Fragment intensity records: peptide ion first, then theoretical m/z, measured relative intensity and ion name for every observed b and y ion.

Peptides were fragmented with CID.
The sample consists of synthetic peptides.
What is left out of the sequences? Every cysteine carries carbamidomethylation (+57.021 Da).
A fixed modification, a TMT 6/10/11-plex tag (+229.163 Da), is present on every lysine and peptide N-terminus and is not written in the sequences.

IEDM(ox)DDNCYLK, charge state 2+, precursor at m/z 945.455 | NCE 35
376.276 29 y1
472.297 29 b2
587.324 100 b3
849.386 43 b5
926.497 86 y5
964.413 43 b6
1041.524 57 y6
1303.586 43 y8
1514.634 14 b10

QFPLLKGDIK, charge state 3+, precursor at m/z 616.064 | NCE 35
188.642 1 y1++
331.208 3 y4++
358.229 46 b1
376.276 19 y1
489.360 99 y2
505.297 53 b2
509.837 17 y5++
566.379 20 y6++
593.392 40 b6++
602.350 3 b3
604.387 6 y3
621.902 3 b7++
622.921 4 y7++
661.408 24 y4
671.447 85 y8++
679.416 99 b8++
715.434 10 b4
735.958 11 b9++
744.981 100 y9++
828.518 11 b5
1018.666 3 y5
1131.750 2 y6
1185.776 5 b6
1341.887 2 y8
1357.824 2 b8

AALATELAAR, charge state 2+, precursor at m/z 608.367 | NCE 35
175.119 7 y1
246.156 2 y2
301.207 30 b1
317.193 2 y3
330.687 2 y6++
372.244 38 b2
422.748 2 y8++
430.277 69 y4
458.267 5 y9++
485.328 44 b3
556.366 42 b4
559.320 22 y5
657.413 19 b5
660.367 26 y6
731.405 45 y7
786.456 100 b6
844.489 34 y8
899.540 34 b7
915.526 41 y9
970.577 27 b8
1041.614 34 b9

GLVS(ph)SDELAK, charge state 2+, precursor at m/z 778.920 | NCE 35
287.192 10 b1
376.276 92 y1
400.276 18 b2
446.253 5 y6++
447.313 22 y2
499.344 34 b3
529.752 3 y7++
560.397 31 y3
579.286 9 y8++
635.828 3 y9++
666.343 14 b4
689.440 100 y4
753.375 5 b5
804.466 8 y5
868.401 51 b6
891.498 58 y6
997.444 42 b7
1058.497 10 y7
1110.528 11 b8
1157.565 6 y8
1181.565 32 b9
1270.649 3 y9

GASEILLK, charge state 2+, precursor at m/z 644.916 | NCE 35
287.192 13 b1
358.229 19 b2
376.276 100 y1
445.261 15 b3
489.360 61 y2
501.823 1 y7++
574.303 80 b4
602.444 85 y3
687.387 62 b5
715.528 60 y4
800.472 74 b6
844.570 17 y5
913.556 67 b7
931.603 44 y6
1002.640 11 y7

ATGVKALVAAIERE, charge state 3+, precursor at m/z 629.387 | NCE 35
273.648 2 y4++
301.207 6 b1
304.162 21 y2
402.255 2 b2
433.204 4 y3
458.305 23 b5++
459.276 9 b3
493.824 51 b6++
546.288 6 y4
550.366 89 b7++
558.345 6 b4
599.900 75 b8++
617.325 11 y5
635.418 38 b9++
664.909 17 y10++
670.937 100 b10++
688.362 17 y6
714.443 4 y11++
727.479 30 b11++
742.954 17 y12++
787.431 19 y7
792.000 57 b12++
793.477 34 y13++
900.515 8 y8
971.552 9 y9

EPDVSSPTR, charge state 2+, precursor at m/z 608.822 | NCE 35
175.119 1 y1
230.629 10 y4++
359.213 36 b1
373.219 3 y3
460.251 2 y4
547.283 4 y5
571.292 95 b3
646.352 100 y6
670.361 6 b4
757.393 5 b5
761.379 2 y7
844.425 15 b6
858.432 59 y8
1042.525 7 b8

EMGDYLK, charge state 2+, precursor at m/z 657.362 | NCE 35
359.213 67 b1
376.276 100 y1
489.360 28 y2
490.253 36 b2
547.275 27 b3
652.423 58 y3
662.302 76 b4
767.450 13 y4
824.472 55 y5
825.365 49 b5
938.449 37 b6
955.512 73 y6

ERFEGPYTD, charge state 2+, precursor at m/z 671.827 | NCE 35
235.092 7 y2
359.213 10 b1
396.216 29 b4++
398.156 2 y3
424.727 10 b5++
473.253 25 b6++
492.725 2 y8++
495.209 8 y4
515.314 9 b2
552.230 15 y5
554.785 42 b7++
605.309 100 b8++
791.425 36 b4
828.341 3 y7
848.446 11 b5
984.442 10 y8
1108.562 14 b7

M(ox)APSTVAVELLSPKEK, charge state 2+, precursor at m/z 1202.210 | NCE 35
903.481 25 b7
959.629 88 y4
978.593 25 y14++
1002.549 25 b8
1014.576 50 b15++
1046.661 100 y5
1131.592 25 b9
1159.745 38 y6
1244.676 12 b10
1272.829 25 y7
1357.760 50 b11
1401.872 38 y8
1444.792 38 b12
1500.940 12 y9
1571.977 38 y10
1956.178 25 y14

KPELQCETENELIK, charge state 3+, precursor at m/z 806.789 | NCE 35
294.218 6 b1++
376.276 52 y1
407.265 19 b3++
463.807 8 b4++
489.360 45 y2
527.837 22 b5++
587.428 36 b1
602.444 58 y3
607.852 22 b6++
672.373 68 b7++
682.850 2 y9++
684.481 1 b2
722.897 47 b8++
731.486 29 y4
787.418 67 b9++
813.523 5 b3
844.440 63 b10++
845.529 52 y5
908.961 100 b11++
916.469 16 y13++
926.608 8 b4
965.503 64 b12++
974.572 19 y6
1022.045 56 b13++
1054.666 15 b5
1075.620 25 y7
1204.662 6 y8
1214.697 2 b6
1343.739 5 b7
1364.693 7 y9
1444.787 3 b8
1492.751 1 y10
1573.830 2 b9
1605.836 2 y11
1831.931 3 y13

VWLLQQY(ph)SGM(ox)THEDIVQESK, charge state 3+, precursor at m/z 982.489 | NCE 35
329.239 2 b1
376.276 6 y1
463.308 4 y2
515.318 3 b2
592.350 3 y3
628.402 3 b3
657.349 2 y9++
707.872 1 y10++
720.409 7 y4
741.486 4 b4
781.390 2 y11++
809.901 2 y12++
819.477 7 y5
853.417 5 y13++
869.545 6 b5
885.418 3 b12++
932.561 15 y6
949.939 100 b13++
997.603 2 b6
1007.453 8 b14++
1047.588 5 y7
1063.995 5 b15++
1102.990 2 y16++
1113.529 5 b16++
1159.532 3 y17++
1176.631 4 y8
1177.558 5 b17++
1216.074 2 y18++
1240.633 2 b7
1242.079 2 b18++
1285.595 2 b19++
1309.114 3 y19++
1313.690 2 y9
1327.665 2 b8

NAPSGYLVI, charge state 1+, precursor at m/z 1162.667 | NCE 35
344.213 3 b1
415.250 12 b2
599.335 4 b4
656.357 7 b5
748.424 7 y7
819.420 39 b6
932.504 69 b7
1031.572 100 b8